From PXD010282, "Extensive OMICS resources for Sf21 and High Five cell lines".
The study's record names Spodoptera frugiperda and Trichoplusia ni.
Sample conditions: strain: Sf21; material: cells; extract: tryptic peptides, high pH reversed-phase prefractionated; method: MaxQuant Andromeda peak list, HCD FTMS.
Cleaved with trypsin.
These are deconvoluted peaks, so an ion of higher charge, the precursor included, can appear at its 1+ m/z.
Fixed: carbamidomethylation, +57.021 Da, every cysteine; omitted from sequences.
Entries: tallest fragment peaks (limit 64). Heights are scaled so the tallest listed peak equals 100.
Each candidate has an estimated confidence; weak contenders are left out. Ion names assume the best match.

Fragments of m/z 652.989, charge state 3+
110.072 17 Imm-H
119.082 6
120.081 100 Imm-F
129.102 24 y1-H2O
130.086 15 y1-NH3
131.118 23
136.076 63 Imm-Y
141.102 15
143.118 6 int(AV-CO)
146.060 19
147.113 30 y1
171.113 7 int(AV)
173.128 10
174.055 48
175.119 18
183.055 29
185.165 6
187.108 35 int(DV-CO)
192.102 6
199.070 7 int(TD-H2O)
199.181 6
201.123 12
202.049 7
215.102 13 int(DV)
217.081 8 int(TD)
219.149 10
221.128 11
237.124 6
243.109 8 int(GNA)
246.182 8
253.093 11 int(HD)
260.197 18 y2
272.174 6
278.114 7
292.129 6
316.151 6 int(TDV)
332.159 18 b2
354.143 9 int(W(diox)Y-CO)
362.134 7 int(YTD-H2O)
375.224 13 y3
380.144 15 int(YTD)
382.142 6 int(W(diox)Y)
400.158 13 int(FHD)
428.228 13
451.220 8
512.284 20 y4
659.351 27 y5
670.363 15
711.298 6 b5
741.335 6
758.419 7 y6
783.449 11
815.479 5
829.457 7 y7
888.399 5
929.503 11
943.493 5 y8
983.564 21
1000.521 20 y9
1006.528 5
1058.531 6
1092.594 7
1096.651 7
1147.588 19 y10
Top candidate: IW(diox)YTDVFGNAVFHDLK
Confidence in the match: good, 90%
Mods: dioxidation on W2
Elemental formula: C93H129N21O26
Calculated monoisotopic mass: 1955.9418 Da
Share of listed intensity explained: 60%
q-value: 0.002
Protein match: Ubiquitin-protein ligase E3A (LOC118263371, A0A2H1VIH1)
Protein positions: 718-733